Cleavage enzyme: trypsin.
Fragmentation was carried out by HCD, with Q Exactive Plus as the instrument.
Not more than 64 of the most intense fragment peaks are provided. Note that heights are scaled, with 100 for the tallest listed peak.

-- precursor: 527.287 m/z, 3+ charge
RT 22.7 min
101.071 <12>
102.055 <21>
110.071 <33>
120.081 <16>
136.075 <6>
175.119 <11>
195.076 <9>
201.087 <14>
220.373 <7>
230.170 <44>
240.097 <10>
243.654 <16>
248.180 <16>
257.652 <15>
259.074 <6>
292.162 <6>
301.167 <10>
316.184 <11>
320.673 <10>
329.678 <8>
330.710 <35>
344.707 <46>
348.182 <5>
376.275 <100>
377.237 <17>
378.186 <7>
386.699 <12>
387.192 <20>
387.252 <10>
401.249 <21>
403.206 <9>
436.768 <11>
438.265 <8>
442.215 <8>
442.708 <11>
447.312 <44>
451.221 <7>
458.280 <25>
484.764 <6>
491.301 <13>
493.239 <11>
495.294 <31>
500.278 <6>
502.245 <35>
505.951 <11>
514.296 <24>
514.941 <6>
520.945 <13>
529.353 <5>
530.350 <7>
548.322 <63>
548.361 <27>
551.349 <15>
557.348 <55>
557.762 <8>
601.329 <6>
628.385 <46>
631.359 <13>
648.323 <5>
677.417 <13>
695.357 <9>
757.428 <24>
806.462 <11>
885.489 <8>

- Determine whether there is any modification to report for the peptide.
  Yes, the peptide bears a TMT 6/10/11-plex tag on the N-terminus, oxidation on M7 and a TMT 6/10/11-plex tag on K10.

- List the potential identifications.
  1. (+229.16)-DLVAEQM(+15.99)GDK(+229.16): 99%

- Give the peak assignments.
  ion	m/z
y1	376.275
y3	548.322
b3	557.348
b4	628.385
cleaved tag	230.170
b2	458.280
b5	757.428
imm E	102.055
y2	491.301
y4-CH4SO	631.359
imm Q	101.071
parent-CH4SO 3+	505.951
y4-CH4SO 2+	316.184
y4	695.357
y5-H2O 2+	403.206
b6	885.489
a3	529.353
y4 2+	348.182

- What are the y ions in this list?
  y1, y2, y3 and y4.

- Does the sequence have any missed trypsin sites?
  None.

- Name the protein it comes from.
  C4-dicarboxylate ABC transporter (DQK91_02275, A0A6P1ZQB6), residues 51 to 60.